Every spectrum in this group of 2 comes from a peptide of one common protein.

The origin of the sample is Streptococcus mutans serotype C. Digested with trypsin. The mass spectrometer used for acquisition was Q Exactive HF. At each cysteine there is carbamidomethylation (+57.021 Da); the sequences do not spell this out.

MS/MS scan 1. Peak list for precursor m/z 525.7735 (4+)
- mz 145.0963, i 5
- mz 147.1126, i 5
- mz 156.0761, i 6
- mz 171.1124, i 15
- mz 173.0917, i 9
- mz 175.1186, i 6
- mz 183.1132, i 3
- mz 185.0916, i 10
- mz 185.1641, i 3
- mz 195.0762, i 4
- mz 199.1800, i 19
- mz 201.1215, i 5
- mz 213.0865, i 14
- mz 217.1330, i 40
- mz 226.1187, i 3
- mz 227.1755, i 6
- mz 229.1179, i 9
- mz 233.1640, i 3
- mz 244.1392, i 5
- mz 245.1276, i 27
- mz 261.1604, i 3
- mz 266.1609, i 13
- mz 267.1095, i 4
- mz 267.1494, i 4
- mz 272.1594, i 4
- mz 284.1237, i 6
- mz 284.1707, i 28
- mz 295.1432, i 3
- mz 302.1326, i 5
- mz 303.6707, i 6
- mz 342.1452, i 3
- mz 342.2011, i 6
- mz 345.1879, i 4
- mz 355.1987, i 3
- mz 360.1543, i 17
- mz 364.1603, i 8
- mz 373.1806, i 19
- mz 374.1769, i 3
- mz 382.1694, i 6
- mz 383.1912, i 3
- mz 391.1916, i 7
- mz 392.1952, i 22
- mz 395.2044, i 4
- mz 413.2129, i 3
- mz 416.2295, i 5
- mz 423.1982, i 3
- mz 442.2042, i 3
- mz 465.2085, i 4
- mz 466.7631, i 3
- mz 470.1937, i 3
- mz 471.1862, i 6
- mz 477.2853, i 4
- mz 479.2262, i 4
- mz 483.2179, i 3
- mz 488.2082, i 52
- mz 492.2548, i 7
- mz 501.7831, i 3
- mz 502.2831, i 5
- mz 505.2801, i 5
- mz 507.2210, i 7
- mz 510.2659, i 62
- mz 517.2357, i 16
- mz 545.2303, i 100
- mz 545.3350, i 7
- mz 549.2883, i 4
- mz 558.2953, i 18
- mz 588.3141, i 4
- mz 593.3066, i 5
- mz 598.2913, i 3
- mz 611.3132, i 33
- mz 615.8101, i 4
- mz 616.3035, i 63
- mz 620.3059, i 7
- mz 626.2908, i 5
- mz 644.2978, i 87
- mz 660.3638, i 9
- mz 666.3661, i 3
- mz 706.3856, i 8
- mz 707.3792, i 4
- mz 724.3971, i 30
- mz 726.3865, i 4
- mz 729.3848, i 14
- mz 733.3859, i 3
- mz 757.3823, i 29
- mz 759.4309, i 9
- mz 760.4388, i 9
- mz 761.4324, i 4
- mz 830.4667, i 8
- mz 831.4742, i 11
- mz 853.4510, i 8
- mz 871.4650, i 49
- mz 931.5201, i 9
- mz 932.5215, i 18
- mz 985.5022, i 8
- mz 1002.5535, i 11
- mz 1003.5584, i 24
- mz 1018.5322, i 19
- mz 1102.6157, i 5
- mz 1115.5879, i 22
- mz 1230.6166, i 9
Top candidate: RSEN(deam)GVIIDPFFLTPEHK, probability 99%
Peak annotations: 147.1126 -> y1 | 284.1707 -> y2 | 413.2129 -> y3 | 510.2659 -> y4 | 611.3132 -> y5 | 724.3971 -> y6 | 871.4650 -> y7 | 1018.5322 -> y8 | 1115.5879 -> y9 | 558.2953 -> y9²⁺ | 1230.6166 -> y10 | 615.8101 -> y10²⁺ | 244.1392 -> b2 | 373.1806 -> b3 | 488.2082 -> b4 | 545.2303 -> b5 | 644.2978 -> b6 | 757.3823 -> b7 | 266.1609 -> y2-H2O | 395.2044 -> y3-H2O | 492.2548 -> y4-H2O | 593.3066 -> y5-H2O | 706.3856 -> y6-H2O | 549.2883 -> y9-H2O²⁺ | 470.1937 -> b4-H2O | 471.1862 -> b4-NH3 | 626.2908 -> b6-H2O | 345.1879 -> a3 | 517.2357 -> a5 | 616.3035 -> a6 | 729.3848 -> a7 | 185.0916 -> int(DP-CO) | 199.1800 -> int(II-CO) | 201.1215 -> int(ID-CO) | 213.0865 -> int(DP) | 217.1330 -> int(PF-CO) | 227.1755 -> int(II) | 229.1179 -> int(ID) | 233.1640 -> int(FL-CO) | 245.1276 -> int(PF) | 261.1604 -> int(FL) | 267.1095 -> int(EH) | 267.1494 -> int(FF-CO) | 295.1432 -> int(FF) | 342.2011 -> int(IID) | 360.1543 -> int(DPF) | 364.1603 -> int(PEH) | 392.1952 -> int(PFF) | 465.2085 -> int(TPEH) | 505.2801 -> int(PFFL) | 507.2210 -> int(DPFF)

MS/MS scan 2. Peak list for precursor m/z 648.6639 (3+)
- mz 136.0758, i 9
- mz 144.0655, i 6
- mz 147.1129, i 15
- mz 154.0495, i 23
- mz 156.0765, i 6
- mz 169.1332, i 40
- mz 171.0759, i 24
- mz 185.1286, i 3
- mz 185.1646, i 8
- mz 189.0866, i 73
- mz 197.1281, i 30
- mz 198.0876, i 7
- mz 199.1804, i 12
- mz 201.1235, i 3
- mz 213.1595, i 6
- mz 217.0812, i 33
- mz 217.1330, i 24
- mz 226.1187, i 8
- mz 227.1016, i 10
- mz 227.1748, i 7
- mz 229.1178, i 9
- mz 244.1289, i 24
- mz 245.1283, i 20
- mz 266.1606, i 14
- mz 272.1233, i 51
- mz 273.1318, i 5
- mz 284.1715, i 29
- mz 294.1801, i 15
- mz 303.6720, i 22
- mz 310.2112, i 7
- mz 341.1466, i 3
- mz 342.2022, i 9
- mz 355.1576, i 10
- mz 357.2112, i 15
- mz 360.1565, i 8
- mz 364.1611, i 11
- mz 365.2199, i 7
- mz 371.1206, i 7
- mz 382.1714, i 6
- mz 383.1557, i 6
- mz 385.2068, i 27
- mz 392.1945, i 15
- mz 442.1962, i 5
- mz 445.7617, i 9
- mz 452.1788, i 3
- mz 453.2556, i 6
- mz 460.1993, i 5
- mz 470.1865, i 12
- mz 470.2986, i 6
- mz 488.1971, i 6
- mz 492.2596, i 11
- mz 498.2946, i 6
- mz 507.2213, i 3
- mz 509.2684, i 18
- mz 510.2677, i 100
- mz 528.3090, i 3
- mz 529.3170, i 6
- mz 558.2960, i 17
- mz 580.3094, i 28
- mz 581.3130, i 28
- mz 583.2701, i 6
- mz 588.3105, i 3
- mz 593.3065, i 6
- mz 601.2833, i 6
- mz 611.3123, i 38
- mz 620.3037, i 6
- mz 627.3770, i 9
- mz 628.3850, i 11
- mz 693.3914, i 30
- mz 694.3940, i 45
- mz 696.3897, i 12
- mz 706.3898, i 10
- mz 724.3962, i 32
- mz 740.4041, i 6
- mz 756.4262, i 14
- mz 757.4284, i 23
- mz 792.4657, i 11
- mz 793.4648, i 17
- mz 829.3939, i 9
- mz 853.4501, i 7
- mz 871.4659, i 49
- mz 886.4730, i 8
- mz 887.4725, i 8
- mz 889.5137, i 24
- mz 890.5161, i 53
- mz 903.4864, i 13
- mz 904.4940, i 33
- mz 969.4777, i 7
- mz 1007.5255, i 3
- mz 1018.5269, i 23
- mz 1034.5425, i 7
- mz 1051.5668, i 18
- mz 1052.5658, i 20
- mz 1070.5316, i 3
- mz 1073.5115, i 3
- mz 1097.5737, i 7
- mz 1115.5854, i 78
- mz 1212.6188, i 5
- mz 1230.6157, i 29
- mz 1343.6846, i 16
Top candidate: SEN(deam)GVIIDPFFLTPEHK, probability 95%
Peak annotations: 147.1129 -> y1 | 284.1715 -> y2 | 510.2677 -> y4 | 611.3123 -> y5 | 724.3962 -> y6 | 871.4659 -> y7 | 1018.5269 -> y8 | 1115.5854 -> y9 | 558.2960 -> y9²⁺ | 1230.6157 -> y10 | 1343.6846 -> y11 | 217.0812 -> b2 | 488.1971 -> b5 | 601.2833 -> b6 | 829.3939 -> b8 | 1073.5115 -> b10 | 266.1606 -> y2-H2O | 492.2596 -> y4-H2O | 593.3065 -> y5-H2O | 706.3898 -> y6-H2O | 853.4501 -> y7-H2O | 1097.5737 -> y9-H2O | 371.1206 -> b4-H2O | 470.1865 -> b5-H2O | 583.2701 -> b6-H2O | 189.0866 -> a2 | 460.1993 -> a5 | 272.1233 -> int(N(deam)GV) | 342.2022 -> int(IID) | 360.1565 -> int(DPF) | 364.1611 -> int(PEH) | 385.2068 -> int(N(deam)GVI) | 392.1945 -> int(PFF) | 507.2213 -> int(DPFF)

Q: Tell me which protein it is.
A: Inosine-5'-monophosphate dehydrogenase (guaB, A0AAX1K1D5).

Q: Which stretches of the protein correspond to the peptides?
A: RSENGVIIDPFFLTPEHK (92-109), SENGVIIDPFFLTPEHK (93-109).

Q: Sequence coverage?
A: Coverage by residue: 18 of 493 (4%).